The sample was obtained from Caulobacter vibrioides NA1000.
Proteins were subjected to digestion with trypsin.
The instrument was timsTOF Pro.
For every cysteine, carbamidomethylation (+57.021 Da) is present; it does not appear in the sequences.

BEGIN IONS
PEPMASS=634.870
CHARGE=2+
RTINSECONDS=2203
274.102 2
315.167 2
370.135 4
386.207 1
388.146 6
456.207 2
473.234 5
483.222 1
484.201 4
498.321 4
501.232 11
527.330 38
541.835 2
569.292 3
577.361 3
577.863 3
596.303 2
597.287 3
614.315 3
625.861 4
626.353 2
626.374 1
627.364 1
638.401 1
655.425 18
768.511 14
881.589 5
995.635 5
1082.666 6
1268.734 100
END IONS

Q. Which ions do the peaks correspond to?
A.
m/z 527.330: y5
m/z 655.425: y6
m/z 768.511: y7
m/z 881.589: y8
m/z 995.635: y9
m/z 498.321: y9 2+
m/z 1082.666: y10
m/z 541.835: y10 2+
m/z 577.361: y11 2+
m/z 274.102: b3
m/z 388.146: b4
m/z 501.232: b5
m/z 614.315: b6
m/z 638.401: y6-NH3
m/z 370.135: b4-H2O
m/z 483.222: b5-H2O
m/z 484.201: b5-NH3
m/z 596.303: b6-H2O
m/z 597.287: b6-NH3
m/z 473.234: a5
m/z 625.861: precursor-H2O 2+
m/z 626.353: precursor-NH3 2+
m/z 1268.734: precursor
m/z 315.167: int(SNL)
m/z 577.863: y11 2+ M+1

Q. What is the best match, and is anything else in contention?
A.
1. DASNLLKPALAR (confident)

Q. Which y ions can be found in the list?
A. y5, y6, y7, y8, y9, y10 and y11.

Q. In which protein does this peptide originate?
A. Chaperone protein ClpB (clpB, Q9A9T4), residues 294 to 305.

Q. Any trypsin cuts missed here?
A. It has none.